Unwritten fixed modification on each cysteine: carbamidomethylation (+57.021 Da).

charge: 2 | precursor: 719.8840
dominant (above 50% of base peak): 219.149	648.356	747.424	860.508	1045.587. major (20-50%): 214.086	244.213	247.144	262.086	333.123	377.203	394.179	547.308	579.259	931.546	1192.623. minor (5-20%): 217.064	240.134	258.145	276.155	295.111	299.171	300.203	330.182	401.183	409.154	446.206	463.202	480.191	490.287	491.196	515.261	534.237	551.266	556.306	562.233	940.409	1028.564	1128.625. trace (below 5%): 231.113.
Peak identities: 276.155 is y2, 377.203 is y3, 490.287 is y4, 547.308 is y5, 648.356 is y6, 747.424 is y7, 860.508 is y8, 931.546 is y9, 1045.587 is y10, 1192.623 is y11, 247.144 is b2, 394.179 is b3, 579.259 is b5, 258.145 is y2-H2O, 1028.564 is y10-NH3, 1128.625 is y11-CH4SO, 330.182 is b3-CH4SO, 491.196 is b4-NH3, 515.261 is b5-CH4SO, 562.233 is b5-NH3, 219.149 is a2, 551.266 is a5, 262.086 is M(ox)N internal, 295.111 is FM(ox) internal, 299.171 is NAI internal, 333.123 is M(ox)NA internal, 409.154 is FM(ox)N internal, 446.206 is M(ox)NAI internal, 480.191 is FM(ox)NA internal
Proposed peptides:
1. VFM(ox)NAIVTGITEK (0.99)
Modifications: oxidation on M3 | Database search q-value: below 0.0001 | Protein: Nuclease domain containing protein (EHI_101240, C4M8B5) | Protein positions: 21-33 | Species: Entamoeba histolytica | Measured neutral mass: 1437.753 Da

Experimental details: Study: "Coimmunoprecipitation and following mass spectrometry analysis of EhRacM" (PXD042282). The specimen is from Entamoeba histolytica HM-1:IMSS. Sample conditions: strain: HM-1:IMSS; material: trophozoites; genotype: empty vector (pEhEx-HA mock); treatment: DSP crosslinking; medium: BIS medium; extract: anti-HA co-immunoprecipitation eluate. Digestion was done with trypsin. Instrument of acquisition: Orbitrap Fusion Lumos.